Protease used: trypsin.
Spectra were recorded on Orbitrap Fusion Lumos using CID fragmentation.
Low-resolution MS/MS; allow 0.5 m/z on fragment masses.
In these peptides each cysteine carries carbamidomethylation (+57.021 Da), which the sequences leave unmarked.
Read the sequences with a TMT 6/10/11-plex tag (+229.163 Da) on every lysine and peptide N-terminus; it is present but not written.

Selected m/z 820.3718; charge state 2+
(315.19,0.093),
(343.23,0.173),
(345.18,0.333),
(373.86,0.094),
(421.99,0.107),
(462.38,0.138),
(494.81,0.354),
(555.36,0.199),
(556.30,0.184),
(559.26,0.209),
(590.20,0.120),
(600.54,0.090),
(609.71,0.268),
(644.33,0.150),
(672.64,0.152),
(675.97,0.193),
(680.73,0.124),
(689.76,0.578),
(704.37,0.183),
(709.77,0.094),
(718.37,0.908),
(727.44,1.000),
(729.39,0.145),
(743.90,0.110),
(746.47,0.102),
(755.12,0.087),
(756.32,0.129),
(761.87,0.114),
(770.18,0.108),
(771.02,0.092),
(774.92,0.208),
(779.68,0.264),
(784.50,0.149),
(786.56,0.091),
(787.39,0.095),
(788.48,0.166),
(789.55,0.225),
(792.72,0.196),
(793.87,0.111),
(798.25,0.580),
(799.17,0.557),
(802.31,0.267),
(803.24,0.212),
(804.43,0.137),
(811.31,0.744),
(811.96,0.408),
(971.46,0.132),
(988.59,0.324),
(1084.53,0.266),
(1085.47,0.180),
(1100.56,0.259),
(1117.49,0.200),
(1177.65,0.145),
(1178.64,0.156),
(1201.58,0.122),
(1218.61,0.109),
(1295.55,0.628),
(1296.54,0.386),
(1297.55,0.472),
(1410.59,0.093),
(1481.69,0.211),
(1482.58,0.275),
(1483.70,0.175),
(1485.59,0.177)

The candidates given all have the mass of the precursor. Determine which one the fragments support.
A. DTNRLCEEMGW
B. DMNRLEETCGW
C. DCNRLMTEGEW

Choice B (DMNRLEETCGW).

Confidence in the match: secure
Ions assigned:
b1	345.18
y3	421.99
b6++	494.81
b3	590.20
b9++	689.76
b10++ or a4	718.37
b4-NH3	729.39
b4	746.47
precursor-H2O++	811.31
b6-NH3	971.46
b6	988.59
b7-NH3	1100.56
b7	1117.49
b8-NH3	1201.58
b8	1218.61
y10	1295.55
y10 isotope	1296.54